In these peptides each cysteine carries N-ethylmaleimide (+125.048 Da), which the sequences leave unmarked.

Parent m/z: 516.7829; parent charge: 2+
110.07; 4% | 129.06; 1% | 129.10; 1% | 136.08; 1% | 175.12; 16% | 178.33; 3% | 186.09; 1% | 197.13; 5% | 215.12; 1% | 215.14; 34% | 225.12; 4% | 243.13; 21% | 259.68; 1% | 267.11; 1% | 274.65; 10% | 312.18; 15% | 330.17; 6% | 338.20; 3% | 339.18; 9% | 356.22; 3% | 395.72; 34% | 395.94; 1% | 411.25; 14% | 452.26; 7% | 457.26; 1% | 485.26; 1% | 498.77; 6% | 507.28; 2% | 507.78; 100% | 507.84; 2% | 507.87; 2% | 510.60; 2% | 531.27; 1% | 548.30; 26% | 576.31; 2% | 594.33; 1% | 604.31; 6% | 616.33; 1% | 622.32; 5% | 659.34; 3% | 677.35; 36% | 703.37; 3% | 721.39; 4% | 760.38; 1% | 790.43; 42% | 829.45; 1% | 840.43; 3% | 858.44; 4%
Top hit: EIIEHVHR (99%)
Modifications: none | Formula: C45H73N15O13 | Precursor mass error: +0.0 ppm | Matched intensity: 92% | Cleavages seen: 7 of 7 | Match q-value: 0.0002 | Protein match: BY PROTMAP: gi|472583343|gb|EMS20986.1| Glutathione S-transferase [Rhodosporidium toruloides NP11] gi|647401746|emb|CDR48101.1| RHTO0S16e01266g1_1 [Rhodosporidium toruloides] (FGENESH: predicted gene_2.276, A0A0K3CDI5) | Protein positions: 123-130 | Protein's organism: Rhodotorula toruloides | Order not shown by the fragments: none
Peak labels: imm(H) at 110.07, y(1) at 175.12, a(2) at 215.14, b(2)-H2O at 225.12, b(2) at 243.13, int EH at 267.11, y(4)²⁺ at 274.65, y(2) at 312.18, y(5)-H2O²⁺ at 330.17, b(3)-H2O at 338.20, y(5)²⁺ at 339.18, b(3) at 356.22, y(6)²⁺ at 395.72, y(3) at 411.25, y(7)²⁺ at 452.26, b(4) at 485.26, p-H2O²⁺ at 507.78, y(4) at 548.30, a(5) at 594.33, b(5)-H2O at 604.31, b(5) at 622.32, y(5)-H2O at 659.34, y(5) at 677.35, b(6)-H2O at 703.37, b(6) at 721.39, y(6) at 790.43, b(7)-H2O at 840.43, b(7) at 858.44

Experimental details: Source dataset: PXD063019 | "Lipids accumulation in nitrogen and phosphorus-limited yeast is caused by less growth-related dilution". Species in the dataset: Yarrowia lipolytica and Rhodotorula toruloides. Peptides were produced with trypsin as the protease. The data were collected using HCD fragmentation.